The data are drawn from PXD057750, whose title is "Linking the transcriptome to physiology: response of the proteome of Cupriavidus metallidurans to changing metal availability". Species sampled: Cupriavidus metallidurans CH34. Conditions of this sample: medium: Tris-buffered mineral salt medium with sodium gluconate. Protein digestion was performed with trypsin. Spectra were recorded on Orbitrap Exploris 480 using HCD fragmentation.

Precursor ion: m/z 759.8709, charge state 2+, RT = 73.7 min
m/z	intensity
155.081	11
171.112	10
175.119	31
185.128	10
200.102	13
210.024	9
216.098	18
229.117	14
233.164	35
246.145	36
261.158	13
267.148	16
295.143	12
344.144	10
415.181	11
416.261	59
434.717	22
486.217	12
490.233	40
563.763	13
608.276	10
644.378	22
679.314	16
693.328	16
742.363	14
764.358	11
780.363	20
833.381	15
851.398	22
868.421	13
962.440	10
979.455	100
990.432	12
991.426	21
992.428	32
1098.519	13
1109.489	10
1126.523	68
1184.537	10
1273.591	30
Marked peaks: 246.145 [y2] | 216.098 [b2] | 608.276 [b6] | 679.314 [b7] | 780.363 [b8] | 851.398 [b9] | 979.455 [b10] | 490.233 [b10^2] | 1126.523 [b11] | 563.763 [b11^2] | 1273.591 [b12] | 229.117 [y2-NH3] | 833.381 [b9-H2O] | 962.440 [b10-NH3] | 1109.489 [b11-NH3] | 200.102 [internal-AQ] | 233.164 [internal-FI-CO] | 261.158 [internal-FI] | 267.148 [internal-FF-CO] | 295.143 [internal-FF]
Plausible peptides: {"TNAPHSATAQFFIN": "confident"}
Formula: C68H99N19O21
Bonds covered: 8 of 13
From protein: Peptidyl-prolyl cis-trans isomerase (ppiB, Q1LPF8)
Protein positions: 90-103
Termini: one end was not made by the enzyme
Residues whose order the peaks leave open: T1-N2, A3-S6, I13-N14